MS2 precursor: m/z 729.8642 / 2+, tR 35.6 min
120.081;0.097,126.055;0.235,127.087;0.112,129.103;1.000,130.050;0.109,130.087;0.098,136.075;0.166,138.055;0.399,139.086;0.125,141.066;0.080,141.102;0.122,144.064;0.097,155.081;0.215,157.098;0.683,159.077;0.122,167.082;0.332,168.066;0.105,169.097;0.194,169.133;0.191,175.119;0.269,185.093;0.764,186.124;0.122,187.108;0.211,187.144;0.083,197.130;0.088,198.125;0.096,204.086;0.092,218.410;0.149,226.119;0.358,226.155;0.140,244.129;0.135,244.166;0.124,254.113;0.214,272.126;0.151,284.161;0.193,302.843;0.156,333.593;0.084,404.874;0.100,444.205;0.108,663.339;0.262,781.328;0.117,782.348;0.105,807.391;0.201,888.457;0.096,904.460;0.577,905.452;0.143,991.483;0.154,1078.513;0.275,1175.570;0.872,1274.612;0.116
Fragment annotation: internal PG-CO 127.087 | Y immonium 136.075 | internal PG 155.081 | a2 157.098 | b2-H2O 167.082 | internal PV-CO 169.133 | y1 175.119 | b2 185.093 | internal PV 197.130 | internal PSS-H2O 254.113 | internal PSS 272.126 | b3 284.161 | y5 663.339 | y7 807.391 | y8 904.460 | y9 991.483 | y10 1078.513 | y11 1175.570
Matches:
* SPVPSSPGSPYVER | 0.99
Modified residues: none | Formula: C64H99N17O22 | Theoretical neutral mass: 1457.7151 Da | Error: -0.8 ppm | Share of listed intensity explained: 52% | Bonds covered: 8 of 13 | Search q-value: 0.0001 | Neutral mass: 1457.714 Da

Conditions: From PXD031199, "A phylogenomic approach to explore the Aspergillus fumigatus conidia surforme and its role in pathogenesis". For digestion, trypsin was used. Mass spectrometer: Q Exactive HF.